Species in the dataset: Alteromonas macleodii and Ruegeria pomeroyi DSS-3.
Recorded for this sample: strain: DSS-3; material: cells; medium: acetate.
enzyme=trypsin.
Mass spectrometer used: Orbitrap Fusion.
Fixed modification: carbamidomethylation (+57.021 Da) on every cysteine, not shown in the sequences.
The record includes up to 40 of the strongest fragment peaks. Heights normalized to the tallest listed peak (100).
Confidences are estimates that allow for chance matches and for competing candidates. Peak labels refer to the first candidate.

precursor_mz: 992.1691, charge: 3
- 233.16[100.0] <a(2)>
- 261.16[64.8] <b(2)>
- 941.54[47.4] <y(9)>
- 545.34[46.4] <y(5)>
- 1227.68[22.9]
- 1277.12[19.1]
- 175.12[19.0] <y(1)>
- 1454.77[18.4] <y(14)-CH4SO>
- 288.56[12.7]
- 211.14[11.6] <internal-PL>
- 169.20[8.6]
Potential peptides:
1. IFVDSVDTTLDHIGELMM[Oxidation]PLADGVITR, 0.30
2. IFVDSVDTTLDHIGELM[Oxidation]MPLADGVITR, 0.30
3. something unlisted, 0.40
Localization is not certain.
Observed mass: 2973.485 Da